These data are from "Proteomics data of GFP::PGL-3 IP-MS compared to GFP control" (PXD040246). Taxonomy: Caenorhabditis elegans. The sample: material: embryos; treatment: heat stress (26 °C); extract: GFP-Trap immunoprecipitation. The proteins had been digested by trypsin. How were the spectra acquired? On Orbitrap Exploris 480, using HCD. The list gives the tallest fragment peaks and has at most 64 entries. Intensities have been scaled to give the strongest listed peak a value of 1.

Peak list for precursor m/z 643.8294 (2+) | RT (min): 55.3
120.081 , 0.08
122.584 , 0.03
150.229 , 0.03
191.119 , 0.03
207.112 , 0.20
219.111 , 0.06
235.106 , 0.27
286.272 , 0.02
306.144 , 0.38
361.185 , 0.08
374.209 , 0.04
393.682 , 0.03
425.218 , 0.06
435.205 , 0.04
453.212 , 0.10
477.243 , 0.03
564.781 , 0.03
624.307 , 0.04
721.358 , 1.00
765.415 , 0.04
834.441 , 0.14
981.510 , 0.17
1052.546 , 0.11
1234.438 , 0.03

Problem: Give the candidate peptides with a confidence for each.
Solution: SFAFIPFSAGSR
Confidence: near certain, 99%
Also possible: -

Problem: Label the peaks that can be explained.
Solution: 477.243 y5, 624.307 y6 +F, 721.358 y7 +P, 361.185 y7++, 834.441 y8 +I, 981.510 y9 +F, 1052.546 y10 +A, 235.106 b2 +SF, 306.144 b3 +A, 453.212 b4 +F, 435.205 b4-H2O, 207.112 a2, 425.218 a4, 191.119 int. FA-CO, 219.111 int. FA, 120.081 Imm-F

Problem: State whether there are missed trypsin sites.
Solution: No.